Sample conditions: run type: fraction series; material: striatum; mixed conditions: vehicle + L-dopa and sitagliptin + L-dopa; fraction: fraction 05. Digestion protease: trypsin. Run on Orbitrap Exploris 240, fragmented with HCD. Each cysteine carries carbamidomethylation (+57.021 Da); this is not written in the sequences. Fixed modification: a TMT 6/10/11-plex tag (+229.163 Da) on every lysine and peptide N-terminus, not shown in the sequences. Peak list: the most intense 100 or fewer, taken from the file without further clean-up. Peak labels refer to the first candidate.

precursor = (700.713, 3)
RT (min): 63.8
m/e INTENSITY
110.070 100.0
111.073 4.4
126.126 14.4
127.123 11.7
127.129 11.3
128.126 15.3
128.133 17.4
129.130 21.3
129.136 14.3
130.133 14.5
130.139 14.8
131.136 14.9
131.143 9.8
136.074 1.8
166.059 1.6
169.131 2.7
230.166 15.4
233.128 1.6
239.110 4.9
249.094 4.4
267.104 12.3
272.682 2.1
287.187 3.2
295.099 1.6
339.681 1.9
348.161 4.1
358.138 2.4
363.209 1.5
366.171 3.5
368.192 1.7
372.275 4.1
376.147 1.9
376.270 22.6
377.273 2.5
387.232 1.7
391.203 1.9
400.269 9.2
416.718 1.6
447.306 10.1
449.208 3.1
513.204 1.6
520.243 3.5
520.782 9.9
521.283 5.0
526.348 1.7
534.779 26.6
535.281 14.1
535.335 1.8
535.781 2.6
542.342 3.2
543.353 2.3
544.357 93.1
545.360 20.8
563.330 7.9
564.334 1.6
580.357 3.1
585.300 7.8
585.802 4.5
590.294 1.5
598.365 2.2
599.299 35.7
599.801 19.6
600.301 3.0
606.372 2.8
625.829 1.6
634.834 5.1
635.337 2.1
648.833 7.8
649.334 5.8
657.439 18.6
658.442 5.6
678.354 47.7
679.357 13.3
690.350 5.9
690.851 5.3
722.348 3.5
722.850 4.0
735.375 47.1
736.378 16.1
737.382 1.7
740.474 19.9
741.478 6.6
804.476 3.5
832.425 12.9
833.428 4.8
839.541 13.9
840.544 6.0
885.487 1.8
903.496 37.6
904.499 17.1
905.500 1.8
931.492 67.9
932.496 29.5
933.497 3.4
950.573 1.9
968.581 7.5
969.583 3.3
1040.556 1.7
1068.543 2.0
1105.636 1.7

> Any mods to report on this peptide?
Yes, modified as follows: oxidation on M11.

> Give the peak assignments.
110.07 imm. H, 111.07 imm. H 13C, 126.13 reporter ion, 127.12 reporter ion, 127.13 reporter ion, 128.13 reporter ion, 128.13 reporter ion, 129.13 reporter ion, 129.14 reporter ion, 130.13 reporter ion, 130.14 reporter ion, 131.14 reporter ion, 131.14 reporter ion, 136.07 imm. Y, 230.17 intact tag, 239.11 int. HE-CO, 249.09 int. HE-H2O, 267.10 int. HE, 272.68 y3^2+, 287.19 b1, 348.16 int. VHE-H2O, 358.14 int. EVM(+15.99)-H2O, 366.17 int. VHE, 372.28 a2, 376.15 int. EVM(+15.99), 376.27 y1, 377.27 y1 13C, 391.20 int. GPVH, 400.27 b2, 447.31 y2, 513.20 int. HEVM(+15.99), 526.35 y3-H2O, 534.78 b8^2+, 535.28 b8^2+ 13C, 535.34 a3, 535.78 b8^2+ 13C2, 544.36 y3, 545.36 y3 13C, 563.33 b3, 564.33 b3 13C, 590.29 b9-H2O^2+, 599.30 b9^2+, 599.80 b9^2+ 13C, 600.30 b9^2+ 13C2, 648.83 b10^2+, 649.33 b10^2+ 13C, 657.44 y4, 658.44 y4 13C, 678.35 b4, 679.36 b4 13C, 722.35 b11^2+, 722.85 b11^2+ 13C, 735.38 b5, 736.38 b5 13C, 737.38 b5 13C2, 740.47 y5-CH4SO, 741.48 y5-CH4SO 13C, 804.48 y5, 832.43 b6, 833.43 b6 13C, 839.54 y6-CH4SO, 840.54 y6-CH4SO 13C, 903.50 a7, 904.50 a7 13C, 905.50 a7 13C2, 931.49 b7, 932.50 b7 13C, 933.50 b7 13C2, 968.58 y7-CH4SO, 969.58 y7-CH4SO 13C, 1040.56 a8, 1068.54 b8, 1105.64 y8-CH4SO

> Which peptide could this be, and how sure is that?
GLYDGPVHEVM(+15.99)LPAK [near certain, 99%]

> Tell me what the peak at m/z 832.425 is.
m/z 832.425 is identified as b6, representing the first 6 residues (GLYDGP), charge 1+.

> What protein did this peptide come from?
Dihydropyrimidinase-related protein 4 (Dpysl4, O35098), residues 497 to 511.

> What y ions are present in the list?
y1, y2, y3, y4 and y5.